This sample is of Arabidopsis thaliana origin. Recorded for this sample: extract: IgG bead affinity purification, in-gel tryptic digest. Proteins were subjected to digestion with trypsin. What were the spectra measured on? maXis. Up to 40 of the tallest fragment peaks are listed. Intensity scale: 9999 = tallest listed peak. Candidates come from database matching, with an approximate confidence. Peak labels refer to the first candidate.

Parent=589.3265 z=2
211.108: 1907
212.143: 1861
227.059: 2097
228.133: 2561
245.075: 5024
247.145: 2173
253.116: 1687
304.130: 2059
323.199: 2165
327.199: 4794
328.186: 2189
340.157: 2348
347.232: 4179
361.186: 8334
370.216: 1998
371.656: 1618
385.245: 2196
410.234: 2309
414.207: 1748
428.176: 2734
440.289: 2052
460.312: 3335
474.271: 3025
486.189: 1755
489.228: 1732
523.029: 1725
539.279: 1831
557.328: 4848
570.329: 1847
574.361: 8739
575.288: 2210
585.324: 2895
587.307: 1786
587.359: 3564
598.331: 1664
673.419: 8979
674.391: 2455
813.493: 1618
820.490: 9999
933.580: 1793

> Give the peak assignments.
ion	m/z
y7	820.490
y6	673.419
y5	574.361
internal FVN	361.186
b2	245.075
y5-NH3	557.328
y3	347.232
y4	460.312
internal LFVN	474.271
internal VNLL	440.289
y8	933.580

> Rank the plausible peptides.
EDLFVNLLSK
Confidence: very strong
Next best: none in contention

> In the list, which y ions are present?
y3, y4, y5, y6, y7 and y8.

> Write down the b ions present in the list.
b2.